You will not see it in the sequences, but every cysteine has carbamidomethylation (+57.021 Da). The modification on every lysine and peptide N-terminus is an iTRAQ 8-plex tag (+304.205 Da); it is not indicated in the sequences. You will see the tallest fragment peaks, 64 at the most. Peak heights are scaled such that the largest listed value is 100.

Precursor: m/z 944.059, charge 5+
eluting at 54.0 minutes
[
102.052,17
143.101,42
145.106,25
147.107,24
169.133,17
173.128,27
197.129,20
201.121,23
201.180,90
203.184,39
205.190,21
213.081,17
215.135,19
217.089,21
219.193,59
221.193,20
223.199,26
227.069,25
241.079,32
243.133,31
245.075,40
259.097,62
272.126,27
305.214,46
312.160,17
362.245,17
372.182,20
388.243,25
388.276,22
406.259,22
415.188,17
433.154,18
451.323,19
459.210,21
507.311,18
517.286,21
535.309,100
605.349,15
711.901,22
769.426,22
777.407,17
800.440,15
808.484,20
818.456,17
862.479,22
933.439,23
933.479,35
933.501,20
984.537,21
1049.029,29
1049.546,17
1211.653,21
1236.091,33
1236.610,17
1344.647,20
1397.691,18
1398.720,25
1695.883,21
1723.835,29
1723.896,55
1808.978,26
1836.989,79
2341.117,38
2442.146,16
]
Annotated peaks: 808.484 = y4 | 1397.691 = y10 | 406.259 = b1 +T | 535.309 = b2 +E | 818.456 = b4 +PW | 933.479 = b5 +D | 711.901 = b7^2 +GK | 769.426 = b8^2 +D | 1723.896 = b10 +GE | 1836.989 = b11 +I | 1049.029 = b13^2 +ME | 2341.117 = b15 +ED | 243.133 = y2-18 | 517.286 = b2-18 | 800.440 = b4-18 | 507.311 = a2 | 1808.978 = a11 | 372.182 = internal LEE | 415.188 = internal DGEI | 305.214 = cleaved tag
Peptide candidates:
  TEPWDGKDGEIMEEDEFSLEELMGEDSSNKDEL (90%)
Formula: C180[13C]21H311N46[15N]3O76S2
Explained intensity: 36%
Bonds covered: 12 of 32

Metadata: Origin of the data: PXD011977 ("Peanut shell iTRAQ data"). Organism(s): Arachis hypogaea. The sample: run type: fraction series; material: shell; extract: high-pH reversed-phase peptide fraction; itraq channels: mixed treatment conditions. The peptides result from digestion with trypsin. Which instrument? TripleTOF 5600.